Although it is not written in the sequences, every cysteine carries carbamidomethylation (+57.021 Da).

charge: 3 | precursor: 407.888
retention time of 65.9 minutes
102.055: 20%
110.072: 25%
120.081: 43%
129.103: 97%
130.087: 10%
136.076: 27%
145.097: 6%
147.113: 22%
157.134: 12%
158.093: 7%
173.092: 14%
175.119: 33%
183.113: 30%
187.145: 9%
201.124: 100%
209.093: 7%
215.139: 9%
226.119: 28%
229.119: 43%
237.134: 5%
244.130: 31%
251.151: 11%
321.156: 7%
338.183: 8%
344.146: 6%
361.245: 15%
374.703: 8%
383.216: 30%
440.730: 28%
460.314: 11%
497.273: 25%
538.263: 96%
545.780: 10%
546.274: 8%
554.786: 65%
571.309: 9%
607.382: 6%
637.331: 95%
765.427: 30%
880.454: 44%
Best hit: LDLDKVEAYR [99%]
Modified residues: none | Molecular formula: C54H88N14O18 | Theoretical neutral mass: 1220.6401 Da | Matched intensity: 66% | Protein: Desmoplakin (DSP, P15924) | Order taken from the database: E7-A8
Peak identities:
- imm(E), 102.055
- imm(Y), 136.076
- y1-NH3+, 158.093
- y1+, 175.119
- a2+, 201.124
- b2+, 229.119
- internal-DK, 244.130
- y2-NH3+, 321.156
- y2+, 338.183
- internal-DLD, 344.146
- y6-NH3++, 374.703
- y6++, 383.216
- y7++, 440.730
- y8++, 497.273
- y4+, 538.263
- y9-H2O++, 545.780
- y9-NH3++, 546.274
- y9++, 554.786
- y5+, 637.331
- y6+, 765.427
- y7+, 880.454

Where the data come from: Origin (species): Homo sapiens. Recorded for this sample: material: saliva; clinical group: healthy; fraction: 1. Which fragmentation method? HCD.